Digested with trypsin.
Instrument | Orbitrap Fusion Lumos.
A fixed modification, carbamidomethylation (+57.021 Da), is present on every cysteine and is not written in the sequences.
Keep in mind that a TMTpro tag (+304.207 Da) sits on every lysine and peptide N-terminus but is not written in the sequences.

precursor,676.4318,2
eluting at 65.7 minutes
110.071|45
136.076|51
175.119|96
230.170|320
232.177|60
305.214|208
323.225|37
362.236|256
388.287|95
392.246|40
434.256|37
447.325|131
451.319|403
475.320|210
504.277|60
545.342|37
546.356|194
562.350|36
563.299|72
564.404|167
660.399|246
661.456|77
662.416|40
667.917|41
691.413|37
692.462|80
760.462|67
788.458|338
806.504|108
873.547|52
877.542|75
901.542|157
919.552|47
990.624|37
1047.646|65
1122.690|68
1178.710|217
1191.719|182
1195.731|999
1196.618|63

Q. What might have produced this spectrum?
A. GLANQLK
Estimated probability: 99%

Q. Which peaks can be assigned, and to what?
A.
ion	m/z
y1	451.319
y2	564.404
y3	692.462
y4	806.504
y5	877.542
y6	990.624
b1	362.236
b2	475.320
b3	546.356
b4	660.399
b5	788.458
b6	901.542
a2	447.325
a5	760.462
a6	873.547
precursor-NH3++	667.917
tag ion	305.214

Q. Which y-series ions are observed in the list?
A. y1, y2, y3, y4, y5 and y6.

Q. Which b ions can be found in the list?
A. b1, b2, b3, b4, b5 and b6.

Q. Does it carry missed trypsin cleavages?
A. No missed sites.

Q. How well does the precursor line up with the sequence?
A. From the calculated m/z, 676.4313, an error of +0.8 ppm follows.